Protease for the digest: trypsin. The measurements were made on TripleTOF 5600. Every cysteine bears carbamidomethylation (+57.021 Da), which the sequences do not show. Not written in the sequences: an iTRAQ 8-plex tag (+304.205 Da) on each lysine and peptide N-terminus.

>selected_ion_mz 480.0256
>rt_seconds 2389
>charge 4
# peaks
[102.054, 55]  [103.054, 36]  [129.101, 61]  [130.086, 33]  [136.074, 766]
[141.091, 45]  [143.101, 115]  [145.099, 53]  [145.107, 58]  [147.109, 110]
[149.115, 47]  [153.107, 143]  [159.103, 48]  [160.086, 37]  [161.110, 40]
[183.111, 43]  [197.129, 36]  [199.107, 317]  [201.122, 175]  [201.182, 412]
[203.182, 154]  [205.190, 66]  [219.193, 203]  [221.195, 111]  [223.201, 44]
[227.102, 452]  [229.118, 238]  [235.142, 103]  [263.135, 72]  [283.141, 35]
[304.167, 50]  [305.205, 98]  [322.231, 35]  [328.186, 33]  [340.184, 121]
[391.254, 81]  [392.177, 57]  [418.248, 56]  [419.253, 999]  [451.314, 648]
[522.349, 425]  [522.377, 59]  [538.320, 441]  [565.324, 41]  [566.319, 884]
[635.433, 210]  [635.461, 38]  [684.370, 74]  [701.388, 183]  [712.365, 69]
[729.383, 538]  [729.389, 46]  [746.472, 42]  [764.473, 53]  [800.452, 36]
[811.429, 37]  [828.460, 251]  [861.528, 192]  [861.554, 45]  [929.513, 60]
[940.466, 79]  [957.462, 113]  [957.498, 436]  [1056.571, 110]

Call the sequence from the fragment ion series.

From precursor m/z 480.0256 and charge 4+, the neutral mass comes to 1916.073 Da.

y fragments, read from the C-terminus, starting with one water and one proton (19.018):
y1 451.314: +432.296 = K(+304.21)
y2 522.349: +71.035 = A
y3 635.433: +113.084 = L/I
y4 764.473: +129.040 = E
y5 861.528: +97.055 = P
The last y ion falls 1055.55 short of MH+, which corresponds to a stretch that the mass alone does not identify

Starting from a proton (1.007), the b series reads from the N-terminus:
b1 419.253: +418.246 = N with the terminal +304.21
b2 566.319: +147.066 = F
b3 729.389: +163.070 = Y
b4 828.460: +99.071 = V
b5 957.498: +129.038 = E
b6 1056.571: +99.073 = V

The peptide comes out as NFYVEVPELAK, calculated mass 1916.087 Da. The masses do not tell L from I, so that choice is not read from the ladders.

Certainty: confident
Peak labels:
y1	451.314
y2	522.349
y3	635.433
y4	764.473
y5	861.528
b1	419.253
b2	566.319
b3	729.389
b4	828.460
b5	957.498
b6	1056.571
y4-H2O	746.472
b3-NH3	712.365
b4-NH3	811.429
b5-NH3	940.466
a1	391.254
a2	538.320
a3	701.388
a4	800.452
internal VP	197.129
internal PE-CO	199.107
internal VE-CO	201.122
internal PE	227.102
internal VE	229.118
internal YV-CO	235.142
internal YV	263.135
internal VEV	328.186
internal PEL	340.184
internal YVE	392.177
imm. E	102.054
imm. Y	136.074